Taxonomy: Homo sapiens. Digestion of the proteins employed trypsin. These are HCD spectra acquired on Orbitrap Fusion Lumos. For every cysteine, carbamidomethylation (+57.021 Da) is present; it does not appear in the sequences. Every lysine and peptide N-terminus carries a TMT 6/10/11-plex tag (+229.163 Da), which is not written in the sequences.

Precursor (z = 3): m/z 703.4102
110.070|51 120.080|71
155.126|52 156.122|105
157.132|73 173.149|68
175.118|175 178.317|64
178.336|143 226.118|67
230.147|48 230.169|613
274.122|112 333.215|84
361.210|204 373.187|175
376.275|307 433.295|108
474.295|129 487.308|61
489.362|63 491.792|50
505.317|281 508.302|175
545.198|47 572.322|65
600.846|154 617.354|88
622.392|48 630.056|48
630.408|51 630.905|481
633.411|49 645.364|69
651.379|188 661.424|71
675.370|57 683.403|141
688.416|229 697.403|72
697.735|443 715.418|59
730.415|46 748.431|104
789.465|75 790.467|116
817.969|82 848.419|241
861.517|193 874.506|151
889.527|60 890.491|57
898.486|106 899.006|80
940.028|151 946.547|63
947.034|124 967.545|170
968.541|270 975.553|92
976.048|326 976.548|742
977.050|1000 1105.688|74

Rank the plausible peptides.
MIMQDKLEKER
Match probability: 99%

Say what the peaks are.
175.118 → y1+
230.169 → tag ion
333.215 → a1+
361.210 → b1+
373.187 → internal-IMQ
474.295 → b2+
622.392 → y6-NH3++
630.905 → y6++
651.379 → b7-NH3++
661.424 → y3+
688.416 → y7++
697.403 → precursor-H2O+++
697.735 → precursor-NH3+++
715.418 → internal-DKLE
790.467 → y4+
817.969 → y9++
848.419 → b5+
874.506 → y10++
967.545 → b10++

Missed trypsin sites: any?
2 skipped, after K6 and K9.

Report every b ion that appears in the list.
b1, b2, b5 and b10.